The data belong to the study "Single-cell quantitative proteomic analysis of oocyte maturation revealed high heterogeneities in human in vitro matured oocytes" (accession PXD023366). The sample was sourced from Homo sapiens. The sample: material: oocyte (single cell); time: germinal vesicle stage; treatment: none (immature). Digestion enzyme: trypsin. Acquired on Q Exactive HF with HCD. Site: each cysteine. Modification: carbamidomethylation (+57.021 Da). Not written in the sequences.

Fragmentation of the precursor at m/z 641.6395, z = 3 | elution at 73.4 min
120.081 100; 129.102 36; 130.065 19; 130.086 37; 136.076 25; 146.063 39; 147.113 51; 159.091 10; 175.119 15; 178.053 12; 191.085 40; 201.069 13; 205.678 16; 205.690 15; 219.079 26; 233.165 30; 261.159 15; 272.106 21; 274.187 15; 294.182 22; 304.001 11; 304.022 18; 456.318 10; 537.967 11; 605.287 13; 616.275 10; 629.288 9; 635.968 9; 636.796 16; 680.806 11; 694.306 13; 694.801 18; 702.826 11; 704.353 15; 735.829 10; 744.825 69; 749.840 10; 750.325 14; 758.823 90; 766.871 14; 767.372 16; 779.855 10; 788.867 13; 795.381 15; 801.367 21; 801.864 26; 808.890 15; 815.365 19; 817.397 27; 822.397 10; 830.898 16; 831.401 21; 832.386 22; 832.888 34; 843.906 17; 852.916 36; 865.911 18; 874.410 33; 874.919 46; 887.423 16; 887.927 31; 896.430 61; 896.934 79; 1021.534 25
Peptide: MSATFIGNNTAIQELFK with a calcium ion in place of two protons (+37.947 Da) (unlocalised)
Confidence: strong
Could also be: none found
Observed mass: 1921.897 Da
Annotated peaks:
120.081 100 [Imm-F]; 129.102 36 [y1-H2O]; 130.065 19 [unknown]; 130.086 37 [y1-NH3]; 136.076 25 [unknown]; 146.063 39 [unknown]; 147.113 51 [y1]; 159.091 10 [unknown]; 175.119 15 [unknown]; 178.053 12 [unknown]; 191.085 40 [a2]; 201.069 13 [b2-H2O]; 205.678 16 [unknown]; 205.690 15 [unknown]; 219.079 26 [b2]; 233.165 30 [unknown]; 261.159 15 [unknown]; 272.106 21 [b3-H2O]; 274.187 15 [unknown]; 294.182 22 [y2]; 304.001 11 [unknown]; 304.022 18 [unknown]; 456.318 10 [unknown]; 537.967 11 [unknown]; 605.287 13 [unknown]; 616.275 10 [unknown]; 629.288 9 [unknown]; 635.968 9 [p-NH3+++]; 636.796 16 [y11++]; 680.806 11 [unknown]; 694.306 13 [unknown]; 694.801 18 [unknown]; 702.826 11 [unknown]; 704.353 15 [unknown]; 735.829 10 [unknown]; 744.825 69 [unknown]; 749.840 10 [unknown]; 750.325 14 [unknown]; 758.823 90 [unknown]; 766.871 14 [y13++]; 767.372 16 [y13++ 13C]; 779.855 10 [unknown]; 788.867 13 [unknown]; 795.381 15 [unknown]; 801.367 21 [unknown]; 801.864 26 [unknown]; 808.890 15 [y14-NH3++]; 815.365 19 [unknown]; 817.397 27 [y14++]; 822.397 10 [unknown]; 830.898 16 [unknown]; 831.401 21 [unknown]; 832.386 22 [unknown]; 832.888 34 [unknown]; 843.906 17 [y15-H2O++]; 852.916 36 [y15++]; 865.911 18 [unknown]; 874.410 33 [unknown]; 874.919 46 [unknown]; 887.423 16 [y16-H2O++]; 887.927 31 [y16-NH3++]; 896.430 61 [y16++]; 896.934 79 [y16++ 13C]; 1021.534 25 [unknown]